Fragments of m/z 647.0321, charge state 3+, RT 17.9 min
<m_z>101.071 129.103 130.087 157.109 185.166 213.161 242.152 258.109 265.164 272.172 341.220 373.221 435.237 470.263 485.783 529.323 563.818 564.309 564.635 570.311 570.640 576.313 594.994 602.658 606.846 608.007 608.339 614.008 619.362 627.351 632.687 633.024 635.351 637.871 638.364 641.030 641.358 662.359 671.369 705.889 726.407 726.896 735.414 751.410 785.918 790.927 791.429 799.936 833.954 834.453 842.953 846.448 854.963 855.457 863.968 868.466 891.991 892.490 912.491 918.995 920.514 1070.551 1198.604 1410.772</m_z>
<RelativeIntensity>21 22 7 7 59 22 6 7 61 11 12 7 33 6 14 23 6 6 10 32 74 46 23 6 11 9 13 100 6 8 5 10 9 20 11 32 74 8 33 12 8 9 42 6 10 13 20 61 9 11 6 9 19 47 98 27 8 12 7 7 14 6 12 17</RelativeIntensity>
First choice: VLQEKEIERLGDTRPR
Certainty: near certain
Next best: none
Modified residues: none | Calculated monoisotopic mass: 1938.0647 Da | Mass error: +5.0 ppm | Share of listed intensity explained: 68% | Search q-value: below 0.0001 | Measured neutral mass: 1938.074 Da | Order not shown by the fragments: I7-E8, R9-D12, T13-R14, P15-R16
Interpreted peaks:
  101.071 Imm-Q
  157.109 y1-H2O
  185.166 a2
  213.161 b2
  242.152 LQ internal
  258.109 QE internal
  265.164 y4²⁺
  272.172 y2
  341.220 b3
  470.263 b4
  485.783 y8²⁺
  529.323 y4
  576.313 y14³⁺
  606.846 y10²⁺
  614.008 y15³⁺
  641.030 precursor-H2O³⁺
  641.358 precursor-NH3³⁺
  662.359 y11-H2O²⁺
  671.369 y11²⁺
  705.889 b12²⁺
  726.407 y12-H2O²⁺
  726.896 y12-NH3²⁺
  735.414 y12²⁺
  790.927 y13-H2O²⁺
  791.429 y13-NH3²⁺
  799.936 y13²⁺
  834.453 b14²⁺
  854.963 y14-H2O²⁺
  855.457 y14-NH3²⁺
  863.968 y14²⁺
  920.514 y15²⁺
  1410.772 b12

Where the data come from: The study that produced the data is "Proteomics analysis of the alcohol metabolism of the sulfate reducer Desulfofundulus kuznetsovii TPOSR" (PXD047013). Organism(s): Desulfofundulus sp. TPOSR. Digestion enzyme: trypsin. Instrument and fragmentation method: Orbitrap Exploris 480, HCD.